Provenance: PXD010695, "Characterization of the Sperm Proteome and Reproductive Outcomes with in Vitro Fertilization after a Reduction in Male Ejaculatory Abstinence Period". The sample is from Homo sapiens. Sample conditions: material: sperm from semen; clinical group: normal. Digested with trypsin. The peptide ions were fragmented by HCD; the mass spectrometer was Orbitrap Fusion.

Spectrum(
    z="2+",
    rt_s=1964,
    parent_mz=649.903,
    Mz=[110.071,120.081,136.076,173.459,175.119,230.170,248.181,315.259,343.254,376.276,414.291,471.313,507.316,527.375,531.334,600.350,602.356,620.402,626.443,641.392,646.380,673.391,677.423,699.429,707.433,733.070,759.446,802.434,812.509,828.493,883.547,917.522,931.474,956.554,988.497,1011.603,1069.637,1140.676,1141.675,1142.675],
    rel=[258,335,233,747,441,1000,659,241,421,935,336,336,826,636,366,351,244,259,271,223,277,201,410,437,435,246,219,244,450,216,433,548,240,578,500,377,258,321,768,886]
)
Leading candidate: (tmt)-LQEVLAQLR
Confidence in the match: firm, 99%
Could also be: none close
Modified residues: a TMT 6/10/11-plex tag on the N-terminus; Calculated monoisotopic mass: 1297.7921 Da; Share of listed intensity explained: 32%; Backbone bonds with an ion: 8 of 8; Neutral mass: 1297.791 Da; Residues the ladder does not order: none
Annotation: 230.17 (intact tag), 956.55 (y8), 812.51 (b5), 175.12 (y1), 699.43 (b4), 883.55 (b6), 343.25 (b1), 1011.60 (b7), 600.35 (b3), 471.31 (b2), 315.26 (a1), 641.39 (p-NH3²⁺), 828.49 (y7)